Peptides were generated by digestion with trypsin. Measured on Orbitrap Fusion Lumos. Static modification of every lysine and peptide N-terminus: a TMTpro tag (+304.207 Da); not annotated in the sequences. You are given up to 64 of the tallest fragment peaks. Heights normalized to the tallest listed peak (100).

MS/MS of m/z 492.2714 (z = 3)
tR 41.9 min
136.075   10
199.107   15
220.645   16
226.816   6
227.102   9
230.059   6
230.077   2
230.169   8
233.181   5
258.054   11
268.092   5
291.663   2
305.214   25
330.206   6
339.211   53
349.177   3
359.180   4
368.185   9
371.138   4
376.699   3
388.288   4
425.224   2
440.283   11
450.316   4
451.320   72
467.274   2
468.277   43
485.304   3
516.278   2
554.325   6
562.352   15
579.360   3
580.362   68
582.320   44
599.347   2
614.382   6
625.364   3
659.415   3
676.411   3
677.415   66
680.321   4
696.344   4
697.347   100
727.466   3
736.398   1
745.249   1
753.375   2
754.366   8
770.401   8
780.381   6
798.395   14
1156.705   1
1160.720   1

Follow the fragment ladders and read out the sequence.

The precursor sits at m/z 492.2714 with charge 3+, so the neutral mass is 1473.792 Da.

y ions: C-terminus first, starting mass water plus a proton (19.018):
y1 451.320: +432.302 = K(+304.21)
y2 580.362: +129.042 = E
y3 677.415: +97.053 = P
From the final y ion to the full peptide (MH+): 797.38 = a stretch that the mass alone does not identify

b ladder from the N-terminus, baseline proton = 1.007:
b1 468.277: +467.270 = Y with the terminal +304.21
b2 582.320: +114.043 = N
b3 697.347: +115.027 = D
b4 798.395: +101.048 = T
MH+ less water exceeds the last b ion by 658.39, corresponding to a stretch that the mass alone does not identify

The matching peptide is YNDTPEK; 1473.796 Da is its calculated mass.

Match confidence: very high
Ion assignments: 136.08 = immonium Y, 199.11 = internal TP, 227.10 = internal PE, 230.08 = internal ND, 305.21 = cleaved tag, 330.21 = y3-H2O^2, 339.21 = y3^2, 440.28 = a1, 451.32 = y1, 468.28 = b1, 554.33 = a2, 562.35 = y2-H2O, 580.36 = y2, 582.32 = b2, 677.42 = y3, 680.32 = b3-NH3, 697.35 = b3, 770.40 = a4, 780.38 = b4-H2O, 798.40 = b4